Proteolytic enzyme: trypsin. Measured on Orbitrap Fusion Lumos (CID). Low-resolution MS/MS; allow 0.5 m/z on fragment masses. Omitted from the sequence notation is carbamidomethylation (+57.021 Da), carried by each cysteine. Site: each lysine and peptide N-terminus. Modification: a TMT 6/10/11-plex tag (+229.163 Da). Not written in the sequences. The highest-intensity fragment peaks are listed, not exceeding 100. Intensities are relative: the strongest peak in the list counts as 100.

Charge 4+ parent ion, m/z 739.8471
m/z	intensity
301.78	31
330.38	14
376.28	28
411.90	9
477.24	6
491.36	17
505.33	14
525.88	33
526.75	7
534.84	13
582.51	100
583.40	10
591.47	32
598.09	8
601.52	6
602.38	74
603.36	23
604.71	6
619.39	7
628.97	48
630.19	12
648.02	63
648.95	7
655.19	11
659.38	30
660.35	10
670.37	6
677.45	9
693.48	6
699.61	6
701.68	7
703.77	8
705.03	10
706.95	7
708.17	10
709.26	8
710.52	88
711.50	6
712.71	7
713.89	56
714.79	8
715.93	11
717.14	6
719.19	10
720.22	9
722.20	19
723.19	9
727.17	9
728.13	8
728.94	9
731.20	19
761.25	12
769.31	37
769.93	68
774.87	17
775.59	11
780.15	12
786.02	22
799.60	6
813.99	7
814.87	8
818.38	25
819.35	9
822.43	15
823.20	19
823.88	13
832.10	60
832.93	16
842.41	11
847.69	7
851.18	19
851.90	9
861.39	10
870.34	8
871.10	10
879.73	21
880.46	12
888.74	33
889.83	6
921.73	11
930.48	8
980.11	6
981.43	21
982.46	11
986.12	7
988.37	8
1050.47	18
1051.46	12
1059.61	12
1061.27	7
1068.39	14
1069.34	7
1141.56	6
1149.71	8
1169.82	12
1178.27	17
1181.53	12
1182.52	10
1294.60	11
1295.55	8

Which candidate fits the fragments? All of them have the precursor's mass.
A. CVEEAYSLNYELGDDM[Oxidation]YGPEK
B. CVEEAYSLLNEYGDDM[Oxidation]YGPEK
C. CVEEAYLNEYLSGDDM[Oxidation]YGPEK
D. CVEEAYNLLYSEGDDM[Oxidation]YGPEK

It's B: CVEEAYSLLNEYGDDM[Oxidation]YGPEK. The matched b and y ions number 17 for A, 20 for B, 14 for C and 14 for D.

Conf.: very strong
Peak annotations:
ion	m/z
y1	376.28
y2	505.33
y3	602.38
y3++	301.78
y4	659.38
y4++	330.38
y5	822.43
y5++	411.90
y9++	628.97
y10++	710.52
y11++	774.87
y12++	832.10
y13++	888.74
y15++	988.37
b5	818.38
b6	981.43
b8	1181.53
b8++	591.47
b9	1294.60
b9++	648.02
b10++	705.03
b11++	769.31
b12++	851.18
b17++	1149.71
b18++	1178.27
b7-H2O	1050.47
y3 M+1	603.36
y4 M+1	660.35
b5 M+1	819.35
b6 M+1	982.46
b7-H2O M+1	1051.46
b9 M+1	1295.55